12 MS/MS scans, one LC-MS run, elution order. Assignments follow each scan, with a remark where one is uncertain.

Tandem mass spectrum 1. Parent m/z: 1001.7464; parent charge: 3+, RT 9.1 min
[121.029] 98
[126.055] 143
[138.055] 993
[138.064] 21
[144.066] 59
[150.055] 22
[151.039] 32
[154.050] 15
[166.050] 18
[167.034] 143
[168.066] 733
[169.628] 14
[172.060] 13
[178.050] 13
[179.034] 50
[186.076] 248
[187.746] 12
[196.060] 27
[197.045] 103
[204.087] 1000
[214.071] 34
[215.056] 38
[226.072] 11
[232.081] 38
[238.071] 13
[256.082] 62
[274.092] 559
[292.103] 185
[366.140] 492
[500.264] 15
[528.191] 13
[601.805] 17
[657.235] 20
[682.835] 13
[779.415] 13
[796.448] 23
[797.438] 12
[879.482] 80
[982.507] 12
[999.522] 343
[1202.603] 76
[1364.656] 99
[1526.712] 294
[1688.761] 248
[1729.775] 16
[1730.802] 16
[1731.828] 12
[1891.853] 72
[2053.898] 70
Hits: unknown

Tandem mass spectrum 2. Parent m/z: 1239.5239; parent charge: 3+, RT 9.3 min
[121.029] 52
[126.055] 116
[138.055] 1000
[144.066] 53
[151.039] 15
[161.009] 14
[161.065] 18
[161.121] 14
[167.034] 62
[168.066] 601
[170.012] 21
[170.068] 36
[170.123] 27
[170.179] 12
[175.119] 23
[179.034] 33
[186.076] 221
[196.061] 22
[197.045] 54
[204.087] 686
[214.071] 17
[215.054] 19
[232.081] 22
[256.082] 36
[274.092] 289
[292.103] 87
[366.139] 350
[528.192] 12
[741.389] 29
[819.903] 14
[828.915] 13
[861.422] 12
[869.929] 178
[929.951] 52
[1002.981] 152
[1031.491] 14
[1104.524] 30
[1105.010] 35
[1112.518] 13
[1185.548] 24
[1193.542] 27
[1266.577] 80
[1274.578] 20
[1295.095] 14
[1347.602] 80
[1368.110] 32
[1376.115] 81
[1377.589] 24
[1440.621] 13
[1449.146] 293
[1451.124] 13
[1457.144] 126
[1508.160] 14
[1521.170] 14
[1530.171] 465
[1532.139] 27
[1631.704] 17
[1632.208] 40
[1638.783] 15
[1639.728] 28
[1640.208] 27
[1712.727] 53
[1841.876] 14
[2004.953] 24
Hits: none found

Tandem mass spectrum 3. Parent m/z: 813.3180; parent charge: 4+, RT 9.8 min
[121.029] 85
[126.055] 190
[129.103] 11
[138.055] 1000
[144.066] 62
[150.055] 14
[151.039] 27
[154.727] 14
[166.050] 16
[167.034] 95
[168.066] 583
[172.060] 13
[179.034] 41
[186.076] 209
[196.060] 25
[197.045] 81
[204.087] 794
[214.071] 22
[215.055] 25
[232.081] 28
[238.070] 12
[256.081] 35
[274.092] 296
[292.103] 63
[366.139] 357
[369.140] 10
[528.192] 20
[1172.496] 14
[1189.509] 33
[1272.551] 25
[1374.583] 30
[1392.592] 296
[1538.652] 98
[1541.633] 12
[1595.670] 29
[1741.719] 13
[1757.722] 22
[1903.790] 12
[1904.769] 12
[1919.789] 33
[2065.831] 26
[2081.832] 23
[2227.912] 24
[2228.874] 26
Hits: no peptide assigned

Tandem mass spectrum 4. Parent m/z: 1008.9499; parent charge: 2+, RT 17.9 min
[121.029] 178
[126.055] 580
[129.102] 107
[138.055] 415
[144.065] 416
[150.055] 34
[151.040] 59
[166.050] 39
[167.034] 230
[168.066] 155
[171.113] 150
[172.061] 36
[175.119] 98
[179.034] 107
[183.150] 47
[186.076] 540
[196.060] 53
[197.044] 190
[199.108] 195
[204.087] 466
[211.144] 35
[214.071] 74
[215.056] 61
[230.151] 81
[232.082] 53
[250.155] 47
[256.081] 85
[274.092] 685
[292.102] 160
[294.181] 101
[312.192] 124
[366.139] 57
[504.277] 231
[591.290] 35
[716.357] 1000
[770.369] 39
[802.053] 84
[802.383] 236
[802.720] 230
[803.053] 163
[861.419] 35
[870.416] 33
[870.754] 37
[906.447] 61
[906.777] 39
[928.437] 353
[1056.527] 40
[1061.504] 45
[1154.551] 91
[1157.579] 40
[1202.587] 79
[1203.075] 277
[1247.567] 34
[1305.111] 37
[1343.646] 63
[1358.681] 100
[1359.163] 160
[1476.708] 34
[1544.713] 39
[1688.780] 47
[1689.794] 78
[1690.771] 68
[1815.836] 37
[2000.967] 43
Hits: no confident match

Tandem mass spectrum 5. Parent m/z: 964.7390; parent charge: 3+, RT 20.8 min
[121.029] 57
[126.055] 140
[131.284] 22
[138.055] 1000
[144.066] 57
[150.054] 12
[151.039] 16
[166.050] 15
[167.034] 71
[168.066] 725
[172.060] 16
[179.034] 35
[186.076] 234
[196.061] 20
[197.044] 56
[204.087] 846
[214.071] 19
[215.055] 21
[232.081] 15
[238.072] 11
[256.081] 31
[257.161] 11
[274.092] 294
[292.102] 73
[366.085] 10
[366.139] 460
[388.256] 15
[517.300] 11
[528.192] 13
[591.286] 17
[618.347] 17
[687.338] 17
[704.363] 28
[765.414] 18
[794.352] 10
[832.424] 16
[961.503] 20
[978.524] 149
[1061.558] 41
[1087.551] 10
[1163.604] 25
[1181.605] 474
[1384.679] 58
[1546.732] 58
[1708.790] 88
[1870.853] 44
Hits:
1) VN[Glycan:HexNAc4Hex5NeuAc1]FTEIQK (90%)
Assigned peaks:
HexNAc fragment oxonium 138.06
HexNAc oxonium 204.09
HexNAc-2H2O oxonium 168.07
Y1 1181.61
HexHexNAc oxonium 366.14
NeuAc-H2O oxonium 274.09
HexNAc-H2O oxonium 186.08
Y0 978.52
Y4 1708.79
NeuAc oxonium 292.10
Y3 1546.73
Y2 1384.68
HexNAc fragment oxonium 144.07
Y5 1870.85
b6 704.36
y6 765.41
b6-NH3 687.34
y5 618.35
b5 591.29
b7 832.42
y3 388.26
Hex2HexNAc oxonium 528.19
y4 517.30
y2-H2O 257.16

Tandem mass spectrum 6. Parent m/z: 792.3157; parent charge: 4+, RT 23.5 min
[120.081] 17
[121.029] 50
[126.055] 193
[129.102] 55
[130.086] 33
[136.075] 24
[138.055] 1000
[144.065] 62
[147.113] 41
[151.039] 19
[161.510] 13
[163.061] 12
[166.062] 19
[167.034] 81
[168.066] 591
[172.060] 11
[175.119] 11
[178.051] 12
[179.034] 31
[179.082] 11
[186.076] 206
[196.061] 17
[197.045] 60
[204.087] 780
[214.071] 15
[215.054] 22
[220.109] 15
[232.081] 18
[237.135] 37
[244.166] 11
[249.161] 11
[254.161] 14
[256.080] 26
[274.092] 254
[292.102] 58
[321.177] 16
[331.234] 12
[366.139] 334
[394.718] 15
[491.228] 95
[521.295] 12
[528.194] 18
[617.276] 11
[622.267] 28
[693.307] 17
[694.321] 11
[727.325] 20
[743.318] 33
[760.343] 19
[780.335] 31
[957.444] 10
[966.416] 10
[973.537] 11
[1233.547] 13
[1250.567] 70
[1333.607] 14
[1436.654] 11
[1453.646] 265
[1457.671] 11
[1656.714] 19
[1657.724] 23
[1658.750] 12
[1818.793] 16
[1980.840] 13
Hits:
1) LGN[Glycan:HexNAc4Hex5NeuAc1]WSAMPSC[Carbamidomethyl]K with an M+2 precursor (90%)
Assigned peaks:
HexNAc fragment oxonium 138.06
HexNAc oxonium 204.09
HexNAc-2H2O oxonium 168.07
HexHexNAc oxonium 366.14
Y1 1453.65
NeuAc-H2O oxonium 274.09
HexNAc-H2O oxonium 186.08
y4 491.23
Y0 1250.57
HexNAc fragment oxonium 144.07
NeuAc oxonium 292.10
y1-H2O 129.10
y1 147.11
y1-NH3 130.09
b7-NH3 743.32
y7 780.34
y5 622.27
Y2+i 1657.72
Y1²⁺ 727.33
b7 760.34
Y2 1656.71
Hex2HexNAc oxonium 528.19
y6 693.31
Y4 1980.84
y8 966.42

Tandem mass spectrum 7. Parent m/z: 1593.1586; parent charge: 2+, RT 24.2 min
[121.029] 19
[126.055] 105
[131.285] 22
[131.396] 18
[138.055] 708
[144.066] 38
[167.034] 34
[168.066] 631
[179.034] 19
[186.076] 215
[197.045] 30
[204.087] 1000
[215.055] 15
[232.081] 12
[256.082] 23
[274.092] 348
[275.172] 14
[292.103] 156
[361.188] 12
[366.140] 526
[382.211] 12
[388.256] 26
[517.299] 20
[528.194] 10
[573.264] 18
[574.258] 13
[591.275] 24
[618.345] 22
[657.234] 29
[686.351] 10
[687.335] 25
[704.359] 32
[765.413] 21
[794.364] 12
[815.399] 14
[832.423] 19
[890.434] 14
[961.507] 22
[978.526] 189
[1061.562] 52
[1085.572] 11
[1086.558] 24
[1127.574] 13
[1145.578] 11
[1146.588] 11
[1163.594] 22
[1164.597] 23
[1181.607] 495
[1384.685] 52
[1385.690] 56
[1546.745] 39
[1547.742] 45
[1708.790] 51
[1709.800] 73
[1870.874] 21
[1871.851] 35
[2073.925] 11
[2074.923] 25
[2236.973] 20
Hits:
1) VN[Glycan:HexNAc4Hex5NeuAc2]FTEIQK with an M+2 precursor (90%)
Assigned peaks:
HexNAc oxonium 204.09
HexNAc fragment oxonium 138.06
HexNAc-2H2O oxonium 168.07
HexHexNAc oxonium 366.14
Y1 1181.61
NeuAc-H2O oxonium 274.09
HexNAc-H2O oxonium 186.08
Y0 978.53
NeuAc oxonium 292.10
Y4+i 1709.80
Y2+i 1385.69
Y2 1384.69
Y4 1708.79
Y3+i 1547.74
Y3 1546.75
HexNAc fragment oxonium 144.07
b6 704.36
HexHexNAcNeuAc oxonium 657.23
y3 388.26
b6-NH3 687.34
b5 591.28
y5 618.35
y6 765.41
y4 517.30
b7 832.42
b5-H2O 573.26
y2 275.17
b7-NH3 815.40
b5-NH3 574.26
b3 361.19
Hex2HexNAc oxonium 528.19
b6-H2O 686.35

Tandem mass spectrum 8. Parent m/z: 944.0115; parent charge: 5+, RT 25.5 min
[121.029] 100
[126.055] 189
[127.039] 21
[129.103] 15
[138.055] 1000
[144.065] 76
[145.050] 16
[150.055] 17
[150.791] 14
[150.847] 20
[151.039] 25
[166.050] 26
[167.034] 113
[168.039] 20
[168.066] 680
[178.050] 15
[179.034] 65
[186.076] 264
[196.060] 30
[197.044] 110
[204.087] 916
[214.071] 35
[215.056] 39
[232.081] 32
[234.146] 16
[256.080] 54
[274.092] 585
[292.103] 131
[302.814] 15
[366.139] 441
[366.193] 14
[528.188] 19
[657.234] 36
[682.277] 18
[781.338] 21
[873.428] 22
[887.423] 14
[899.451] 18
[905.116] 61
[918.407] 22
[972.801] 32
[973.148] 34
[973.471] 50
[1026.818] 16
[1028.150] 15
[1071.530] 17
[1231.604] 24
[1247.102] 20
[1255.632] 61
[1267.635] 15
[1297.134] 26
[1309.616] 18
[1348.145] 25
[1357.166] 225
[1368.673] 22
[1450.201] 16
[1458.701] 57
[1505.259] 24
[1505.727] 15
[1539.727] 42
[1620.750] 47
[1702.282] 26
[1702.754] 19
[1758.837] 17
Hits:
1) GETHEQVHSILHFKDFVN[Glycan:HexNAc4Hex5NeuAc2]ASSK with an M+1 precursor (90%)
Assigned peaks:
HexNAc fragment oxonium 138.06
HexNAc oxonium 204.09
HexNAc-2H2O oxonium 168.07
NeuAc-H2O oxonium 274.09
HexHexNAc oxonium 366.14
HexNAc-H2O oxonium 186.08
Y1²⁺ 1357.17
NeuAc oxonium 292.10
HexNAc fragment oxonium 144.07
Y1³⁺ 905.12
Y0²⁺ 1255.63
Y2²⁺ 1458.70
Y4²⁺ 1620.75
Y3²⁺ 1539.73
HexHexNAcNeuAc oxonium 657.23
Y2³⁺ 972.80
b11 1231.60
b12 1368.67
b8 918.41
b7 781.34
Hex2HexNAc oxonium 528.19
b6 682.28
b15 1758.84
Y3³⁺ 1026.82
y2 234.15
y1-H2O 129.10

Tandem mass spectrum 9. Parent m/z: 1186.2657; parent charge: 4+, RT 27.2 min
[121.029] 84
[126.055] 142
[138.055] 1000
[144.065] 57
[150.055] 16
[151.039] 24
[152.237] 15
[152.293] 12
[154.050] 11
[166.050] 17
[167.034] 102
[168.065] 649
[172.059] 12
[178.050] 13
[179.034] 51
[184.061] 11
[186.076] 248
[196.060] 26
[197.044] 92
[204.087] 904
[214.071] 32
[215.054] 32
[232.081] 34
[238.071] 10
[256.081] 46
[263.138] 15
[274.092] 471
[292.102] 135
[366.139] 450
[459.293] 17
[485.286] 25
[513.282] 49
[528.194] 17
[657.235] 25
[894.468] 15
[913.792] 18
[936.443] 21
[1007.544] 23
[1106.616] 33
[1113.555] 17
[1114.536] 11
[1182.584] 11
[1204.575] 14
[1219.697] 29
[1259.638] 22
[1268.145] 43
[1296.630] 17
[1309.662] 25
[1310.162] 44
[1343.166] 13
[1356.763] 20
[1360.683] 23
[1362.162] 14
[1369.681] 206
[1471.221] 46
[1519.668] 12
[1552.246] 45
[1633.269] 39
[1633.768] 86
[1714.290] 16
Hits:
1) VYIHPFHLVIHN[Glycan:HexNAc4Hex5NeuAc2]ESTC[Carbamidomethyl]EQLAK with an M+2 precursor (90%)
Assigned peaks:
HexNAc fragment oxonium 138.06
HexNAc oxonium 204.09
HexNAc-2H2O oxonium 168.07
NeuAc-H2O oxonium 274.09
HexHexNAc oxonium 366.14
HexNAc-H2O oxonium 186.08
Y1²⁺ 1369.68
NeuAc oxonium 292.10
Y4²⁺+i 1633.77
HexNAc fragment oxonium 144.07
b4 513.28
Y2²⁺ 1471.22
Y3²⁺ 1552.25
Y0²⁺ 1268.15
Y4²⁺ 1633.27
b9 1106.62
b10 1219.70
HexHexNAcNeuAc oxonium 657.24
a4 485.29
b8 1007.54
y8 936.44
b11 1356.76
y4 459.29
Hex2HexNAc oxonium 528.19
Y5²⁺ 1714.29
b2 263.14
b7 894.47

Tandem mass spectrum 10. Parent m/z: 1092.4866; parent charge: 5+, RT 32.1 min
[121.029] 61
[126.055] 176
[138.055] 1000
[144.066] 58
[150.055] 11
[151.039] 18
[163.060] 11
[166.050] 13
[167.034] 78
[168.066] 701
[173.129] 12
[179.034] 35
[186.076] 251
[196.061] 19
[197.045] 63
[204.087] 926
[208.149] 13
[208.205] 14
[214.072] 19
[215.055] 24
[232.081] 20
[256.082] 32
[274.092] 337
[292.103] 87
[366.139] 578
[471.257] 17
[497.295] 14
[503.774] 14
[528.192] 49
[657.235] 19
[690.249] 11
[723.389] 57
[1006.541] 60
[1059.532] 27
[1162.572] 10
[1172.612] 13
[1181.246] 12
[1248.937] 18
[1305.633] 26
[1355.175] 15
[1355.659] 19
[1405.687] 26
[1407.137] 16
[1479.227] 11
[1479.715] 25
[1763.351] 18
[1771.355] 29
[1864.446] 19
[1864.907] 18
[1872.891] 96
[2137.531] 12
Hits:
1) SLGNVNFTVSAEALESQELC[Carbamidomethyl]GTEVPSVPEHGRK plus an N-glycan near 1915 Da; its composition is open, taking the precursor as the M+2 isotope peak (90%)
Assigned peaks:
HexNAc fragment oxonium 138.06
HexNAc oxonium 204.09
HexNAc-2H2O oxonium 168.07
HexHexNAc oxonium 366.14
HexNAc-H2O oxonium 186.08
Y1²⁺ 1872.89
y9 1006.54
HexNAc fragment oxonium 144.07
y6 723.39
Hex2HexNAc oxonium 528.19
Y0²⁺ 1771.36
y24²⁺ 1305.63
y26²⁺ 1405.69
Y1³⁺ 1248.94
b5 471.26
y25²⁺ 1355.18
y9²⁺ 503.77
y4 497.30
a2 173.13
Y0³⁺ 1181.25
y27²⁺ 1479.23

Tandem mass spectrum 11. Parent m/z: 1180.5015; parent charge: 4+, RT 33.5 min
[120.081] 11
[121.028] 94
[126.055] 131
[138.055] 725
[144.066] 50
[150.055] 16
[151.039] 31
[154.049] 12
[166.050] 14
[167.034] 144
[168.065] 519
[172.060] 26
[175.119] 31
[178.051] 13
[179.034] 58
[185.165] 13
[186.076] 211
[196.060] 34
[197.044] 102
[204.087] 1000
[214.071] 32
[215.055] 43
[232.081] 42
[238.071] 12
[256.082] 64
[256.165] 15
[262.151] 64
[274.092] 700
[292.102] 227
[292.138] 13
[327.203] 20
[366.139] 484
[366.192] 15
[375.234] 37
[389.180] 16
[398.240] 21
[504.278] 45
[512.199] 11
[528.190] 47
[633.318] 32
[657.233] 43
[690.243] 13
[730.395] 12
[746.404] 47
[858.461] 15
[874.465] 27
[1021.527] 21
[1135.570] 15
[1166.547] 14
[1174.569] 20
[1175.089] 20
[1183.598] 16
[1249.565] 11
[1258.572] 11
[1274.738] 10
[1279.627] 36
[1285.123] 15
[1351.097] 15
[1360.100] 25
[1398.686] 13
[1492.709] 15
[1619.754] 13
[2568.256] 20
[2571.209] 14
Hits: not identified

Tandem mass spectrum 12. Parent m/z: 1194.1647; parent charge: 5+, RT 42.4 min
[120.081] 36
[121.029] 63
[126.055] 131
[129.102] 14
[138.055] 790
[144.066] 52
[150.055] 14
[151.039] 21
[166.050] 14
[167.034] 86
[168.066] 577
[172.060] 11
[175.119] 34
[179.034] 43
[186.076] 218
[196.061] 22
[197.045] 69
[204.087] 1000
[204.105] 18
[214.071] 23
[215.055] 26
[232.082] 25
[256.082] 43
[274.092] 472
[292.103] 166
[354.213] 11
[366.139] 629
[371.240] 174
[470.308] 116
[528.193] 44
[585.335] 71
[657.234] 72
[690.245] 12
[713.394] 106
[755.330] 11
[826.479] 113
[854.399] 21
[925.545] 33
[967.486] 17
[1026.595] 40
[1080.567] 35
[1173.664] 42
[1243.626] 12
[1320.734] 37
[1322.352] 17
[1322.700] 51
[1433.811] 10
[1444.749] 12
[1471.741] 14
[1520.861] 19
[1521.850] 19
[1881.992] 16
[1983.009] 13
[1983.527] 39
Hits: none found

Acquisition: The specimen is from Homo sapiens. Recorded for this sample: material: cord blood serum; clinical group: HLA-conferred type 1 diabetes risk; time: birth. The enzyme used for digestion was trypsin. Peptides were fragmented with HCD and the spectra were recorded on Q Exactive HF.